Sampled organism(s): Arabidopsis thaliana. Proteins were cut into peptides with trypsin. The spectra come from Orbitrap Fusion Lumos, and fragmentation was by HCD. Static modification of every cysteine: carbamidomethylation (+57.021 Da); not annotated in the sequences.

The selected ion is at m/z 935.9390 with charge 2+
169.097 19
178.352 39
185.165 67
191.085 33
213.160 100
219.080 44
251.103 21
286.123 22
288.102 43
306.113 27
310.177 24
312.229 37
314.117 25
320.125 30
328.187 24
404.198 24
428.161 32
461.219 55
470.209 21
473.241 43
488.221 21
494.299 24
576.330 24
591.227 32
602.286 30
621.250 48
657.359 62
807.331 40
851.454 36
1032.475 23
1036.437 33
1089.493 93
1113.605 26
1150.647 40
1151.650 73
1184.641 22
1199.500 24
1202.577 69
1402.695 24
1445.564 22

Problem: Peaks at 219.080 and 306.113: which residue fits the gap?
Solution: The step is 87.033; serine (S) has residue mass 87.032 and matches it.

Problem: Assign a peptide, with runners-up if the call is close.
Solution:
  SMSYSIIGGEMLEYYK | 0.99

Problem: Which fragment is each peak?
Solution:
  1089.493 y9
  1202.577 y10
  219.080 b2
  473.241 y3
  288.102 b3-H2O
  191.085 a2
  602.286 y4
  306.113 b3
  310.177 y2
  1402.695 y12
  1032.475 y8
Likely co-fragmented peptide: LVVLDMYTQWCGPCK (2+), giving b2 213.160, b3 312.229, y3 404.198, y4 461.219, y5 621.250, y6 807.331, y8 1036.437, y9 1199.500, y11 1445.564